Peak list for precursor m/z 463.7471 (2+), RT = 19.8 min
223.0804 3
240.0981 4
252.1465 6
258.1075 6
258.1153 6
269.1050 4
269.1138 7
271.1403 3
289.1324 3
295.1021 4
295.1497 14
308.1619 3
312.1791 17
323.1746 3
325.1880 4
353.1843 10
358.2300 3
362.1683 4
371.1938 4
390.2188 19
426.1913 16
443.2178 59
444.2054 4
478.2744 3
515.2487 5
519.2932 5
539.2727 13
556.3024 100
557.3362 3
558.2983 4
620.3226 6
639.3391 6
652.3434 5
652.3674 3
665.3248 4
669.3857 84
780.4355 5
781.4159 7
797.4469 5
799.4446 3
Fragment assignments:
312.1791 → y2 +HR
443.2178 → y3 +M
556.3024 → y4 +L
669.3857 → y5 +I
797.4469 → y6 +Q
258.1075 → b2 +EQ
371.1938 → b3 +I
295.1497 → y2-NH3
426.1913 → y3-NH3
539.2727 → y4-NH3
652.3674 → y5-NH3
240.0981 → b2-H2O
353.1843 → b3-H2O
269.1050 → int MH
Likeliest peptide: EQILMHR
Estimated confidence: 0.95
PTMs: none
Chemical formula: C39H67N13O11S
Calculated mass: 925.4804 Da
Precursor mass error: -0.8 ppm
Share of listed intensity explained: 72%
Bonds covered: 5 of 6
Residues the ladder does not order: H6-R7

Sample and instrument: Sample details: extract: PBS wash with protease inhibitors. The proteins underwent trypsin digestion. MS used: timsTOF Pro.